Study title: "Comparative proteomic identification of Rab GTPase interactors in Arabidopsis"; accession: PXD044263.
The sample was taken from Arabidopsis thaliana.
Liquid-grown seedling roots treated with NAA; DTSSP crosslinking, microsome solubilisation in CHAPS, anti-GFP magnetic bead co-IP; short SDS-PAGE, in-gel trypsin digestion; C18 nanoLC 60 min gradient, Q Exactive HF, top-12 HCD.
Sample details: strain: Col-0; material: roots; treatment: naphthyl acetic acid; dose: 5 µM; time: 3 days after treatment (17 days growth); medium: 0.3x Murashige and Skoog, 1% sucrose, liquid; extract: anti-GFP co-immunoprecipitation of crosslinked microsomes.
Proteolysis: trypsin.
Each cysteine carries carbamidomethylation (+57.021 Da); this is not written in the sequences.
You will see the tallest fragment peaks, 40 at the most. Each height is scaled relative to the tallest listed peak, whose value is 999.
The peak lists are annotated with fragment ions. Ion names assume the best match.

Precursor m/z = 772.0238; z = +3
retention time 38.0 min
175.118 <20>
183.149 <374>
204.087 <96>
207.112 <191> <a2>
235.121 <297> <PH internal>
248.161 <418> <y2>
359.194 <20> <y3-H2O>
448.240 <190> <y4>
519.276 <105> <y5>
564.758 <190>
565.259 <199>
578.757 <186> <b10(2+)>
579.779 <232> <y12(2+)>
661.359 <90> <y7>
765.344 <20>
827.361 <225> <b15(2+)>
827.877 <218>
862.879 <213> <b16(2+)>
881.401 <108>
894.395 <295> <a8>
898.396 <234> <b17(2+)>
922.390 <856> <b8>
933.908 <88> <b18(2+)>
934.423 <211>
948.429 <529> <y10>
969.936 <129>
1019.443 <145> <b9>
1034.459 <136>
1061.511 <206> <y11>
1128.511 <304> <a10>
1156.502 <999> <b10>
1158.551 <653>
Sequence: AYEADRSEPHPIGDDAAAAETK, probability 0.90
Modifications: none
Precursor error: -0.6 ppm
Cleavages seen: 10 of 21
Protein: Glucose-6-phosphate/phosphate translocator 1, chloroplastic (GPT1, Q9M5A9)
Observed mass: 2313.050 Da